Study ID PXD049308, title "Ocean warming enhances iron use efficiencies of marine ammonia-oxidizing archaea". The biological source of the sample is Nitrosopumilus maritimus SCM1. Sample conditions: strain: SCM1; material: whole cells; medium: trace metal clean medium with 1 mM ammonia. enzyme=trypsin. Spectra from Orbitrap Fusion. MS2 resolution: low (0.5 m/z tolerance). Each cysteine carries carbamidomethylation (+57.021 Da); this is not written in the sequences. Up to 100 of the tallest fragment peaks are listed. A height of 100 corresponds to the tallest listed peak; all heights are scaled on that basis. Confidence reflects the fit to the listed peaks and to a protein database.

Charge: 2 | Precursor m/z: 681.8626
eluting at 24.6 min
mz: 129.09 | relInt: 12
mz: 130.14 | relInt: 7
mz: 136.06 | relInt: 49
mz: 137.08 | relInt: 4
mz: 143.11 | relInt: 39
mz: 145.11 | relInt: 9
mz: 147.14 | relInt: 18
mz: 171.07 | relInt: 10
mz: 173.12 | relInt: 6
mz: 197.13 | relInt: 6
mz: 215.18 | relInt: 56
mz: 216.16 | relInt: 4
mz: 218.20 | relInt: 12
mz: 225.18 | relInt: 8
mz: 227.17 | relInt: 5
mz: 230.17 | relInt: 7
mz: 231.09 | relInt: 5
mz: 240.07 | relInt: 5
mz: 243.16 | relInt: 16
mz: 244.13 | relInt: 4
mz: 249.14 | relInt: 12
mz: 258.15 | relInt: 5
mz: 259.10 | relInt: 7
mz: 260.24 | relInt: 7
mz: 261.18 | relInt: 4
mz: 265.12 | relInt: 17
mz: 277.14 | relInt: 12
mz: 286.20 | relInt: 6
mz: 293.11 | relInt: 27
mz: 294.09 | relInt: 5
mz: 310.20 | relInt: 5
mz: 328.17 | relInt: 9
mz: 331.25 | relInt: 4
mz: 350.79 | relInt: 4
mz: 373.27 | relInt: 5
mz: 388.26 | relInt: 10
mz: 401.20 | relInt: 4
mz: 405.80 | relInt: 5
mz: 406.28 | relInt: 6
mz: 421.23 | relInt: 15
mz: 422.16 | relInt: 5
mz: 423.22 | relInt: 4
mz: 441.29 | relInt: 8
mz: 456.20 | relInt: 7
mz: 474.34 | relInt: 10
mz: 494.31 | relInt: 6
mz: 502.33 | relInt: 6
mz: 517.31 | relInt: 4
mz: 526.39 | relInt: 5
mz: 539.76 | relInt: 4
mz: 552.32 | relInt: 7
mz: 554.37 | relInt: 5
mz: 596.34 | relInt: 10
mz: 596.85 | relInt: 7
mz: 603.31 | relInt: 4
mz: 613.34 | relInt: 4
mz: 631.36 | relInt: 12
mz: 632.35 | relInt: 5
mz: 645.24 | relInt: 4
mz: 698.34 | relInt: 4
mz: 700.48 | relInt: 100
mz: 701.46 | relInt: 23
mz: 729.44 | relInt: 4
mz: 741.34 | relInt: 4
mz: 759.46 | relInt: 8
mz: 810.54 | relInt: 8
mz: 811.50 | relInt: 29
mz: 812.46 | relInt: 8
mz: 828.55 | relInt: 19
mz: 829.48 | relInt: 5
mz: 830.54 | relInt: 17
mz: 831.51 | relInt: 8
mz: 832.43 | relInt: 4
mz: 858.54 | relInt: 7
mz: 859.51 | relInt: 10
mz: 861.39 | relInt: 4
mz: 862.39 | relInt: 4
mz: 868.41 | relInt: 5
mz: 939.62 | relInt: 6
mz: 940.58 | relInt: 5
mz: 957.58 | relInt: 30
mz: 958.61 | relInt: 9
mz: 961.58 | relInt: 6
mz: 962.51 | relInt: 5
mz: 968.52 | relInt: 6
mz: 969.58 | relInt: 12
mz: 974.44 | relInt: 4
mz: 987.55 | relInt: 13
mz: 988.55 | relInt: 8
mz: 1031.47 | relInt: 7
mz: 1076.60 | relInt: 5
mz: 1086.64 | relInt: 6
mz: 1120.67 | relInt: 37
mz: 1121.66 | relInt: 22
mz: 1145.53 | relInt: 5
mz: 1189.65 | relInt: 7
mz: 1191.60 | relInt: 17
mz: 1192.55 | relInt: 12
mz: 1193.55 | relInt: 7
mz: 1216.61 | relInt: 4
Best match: EIYEQPETILK (0.99)
Modified residues: none | Elemental formula: C62H99N13O21 | Calculated monoisotopic mass: 1361.7078 Da | Error: +2.1 ppm | Explained intensity: 48% | Bond coverage: 8 of 10 | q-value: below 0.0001 | Order not fixed by the main ion series: E1-I2, P6-E7
Identified fragments:
| m/z | ion |
|---|---|
| 129.09 | y1-18 |
| 136.06 | Y immonium |
| 147.14 | y1 |
| 215.18 | a2 |
| 225.18 | b2-18 |
| 243.16 | b2 |
| 260.24 | y2 |
| 350.79 | y6^2 |
| 373.27 | y3 |
| 388.26 | b3-18 |
| 406.28 | b3 |
| 474.34 | y4 |
| 517.31 | b4-18 |
| 645.24 | b5-18 |
| 700.48 | y6 |
| 701.46 | y6 iso1 |
| 810.54 | y7-18 |
| 811.50 | y7-17 |
| 812.46 | y7-17 iso1 |
| 828.55 | y7 |
| 829.48 | y7 iso1 |
| 939.62 | y8-18 |
| 957.58 | y8 |
| 958.61 | y8 iso1 |
| 1086.64 | b9-17 |
| 1120.67 | y9 |
| 1121.66 | y9 iso1 |
| 1216.61 | b10 |